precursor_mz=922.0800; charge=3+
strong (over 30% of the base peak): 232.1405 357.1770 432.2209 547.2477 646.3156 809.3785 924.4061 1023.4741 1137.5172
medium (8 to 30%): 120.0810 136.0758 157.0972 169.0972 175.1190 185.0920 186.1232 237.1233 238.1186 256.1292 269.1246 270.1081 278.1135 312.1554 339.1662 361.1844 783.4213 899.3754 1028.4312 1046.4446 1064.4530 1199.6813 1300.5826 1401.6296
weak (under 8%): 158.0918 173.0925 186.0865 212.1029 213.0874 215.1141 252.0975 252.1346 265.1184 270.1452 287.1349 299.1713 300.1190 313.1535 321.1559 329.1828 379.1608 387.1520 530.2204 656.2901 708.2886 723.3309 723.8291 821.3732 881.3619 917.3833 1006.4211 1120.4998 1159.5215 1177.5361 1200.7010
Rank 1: SPATPSDSSSFLGQ(deam)TYNVDYVDAEGR (confidence 80%) or SPATPSDSSSFLGQTYNVDYVDAEGR picked at isotope +1 (confidence 20%)
From protein: F-box only protein 15 (FBXO15, Q8NCQ5)
Species: Homo sapiens
Fragment ions (top candidate):
y1: 175.1190
y2: 232.1405
y3: 361.1844
y4: 432.2209
y5: 547.2477
y6: 646.3156
y7: 809.3785
y8: 924.4061
y9: 1023.4741
y10: 1137.5172
y11: 1300.5826
y12: 1401.6296
b2: 185.0920
b3: 256.1292
b4: 357.1770
b7: 656.2901
b10: 917.3833
b11: 1064.4530
b12: 1177.5361
y1-NH3: 158.0918
y2-NH3: 215.1141
y5-NH3: 530.2204
y5-H2O²⁺: 265.1184
y10-NH3: 1120.4998
b3-H2O: 238.1186
b4-H2O: 339.1662
b10-H2O: 899.3754
b11-H2O: 1046.4446
b12-H2O: 1159.5215
a2: 157.0972
a4: 329.1828
internal PA: 169.0972
internal AT: 173.0925
internal PAT-H2O: 252.1346
internal PAT: 270.1452
internal YN: 278.1135
internal PSD: 300.1190
internal TYN: 379.1608
internal PSDS: 387.1520
immonium F: 120.0810
immonium Y: 136.0758

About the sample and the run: The specimen is from Homo sapiens. The proteins were cleaved with trypsin. Precursor fragmentation: HCD.